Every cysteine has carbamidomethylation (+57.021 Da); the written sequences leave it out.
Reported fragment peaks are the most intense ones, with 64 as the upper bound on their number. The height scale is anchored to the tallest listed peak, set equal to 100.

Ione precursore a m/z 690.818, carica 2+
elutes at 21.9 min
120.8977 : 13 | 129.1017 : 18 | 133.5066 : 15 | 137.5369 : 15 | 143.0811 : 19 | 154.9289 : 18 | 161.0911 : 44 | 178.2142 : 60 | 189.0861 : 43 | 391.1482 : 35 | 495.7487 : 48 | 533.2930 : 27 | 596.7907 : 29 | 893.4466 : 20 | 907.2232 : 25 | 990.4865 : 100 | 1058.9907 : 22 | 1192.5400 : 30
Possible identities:
1) TSSDPTCVEKEK (90%)
PTMs: only the fixed ones | Elemental formula: C55H93N15O24S | Monoisotopic mass: 1379.6239 Da | Matched intensity: 68% | Backbone bonds with an ion: 4 of 11 | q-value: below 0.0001 | Observed mass: 1379.621 Da | Residues the ladder does not order: T1-S2, S3-D4, T6-V8, E9-K12
Annotated peaks:
m/z 533.2930: y4
m/z 893.4466: y7
m/z 990.4865: y8
m/z 495.7487: y8^2
m/z 1192.5400: y10
m/z 596.7907: y10^2
m/z 189.0861: b2
m/z 391.1482: b4
m/z 129.1017: y1-H2O
m/z 161.0911: a2

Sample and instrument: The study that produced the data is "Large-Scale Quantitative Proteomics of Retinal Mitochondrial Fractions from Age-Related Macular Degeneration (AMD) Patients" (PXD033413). organism=Homo sapiens. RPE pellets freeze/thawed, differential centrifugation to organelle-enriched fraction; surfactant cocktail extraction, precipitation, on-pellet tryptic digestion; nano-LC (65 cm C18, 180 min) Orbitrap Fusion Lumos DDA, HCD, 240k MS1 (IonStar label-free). Conditions of this sample: material: retinal pigment epithelium, organelle-enriched fraction; clinical group: early AMD (Minnesota Grading System stage 2). enzyme=trypsin. Measurements were performed with Orbitrap Fusion Lumos as the instrument.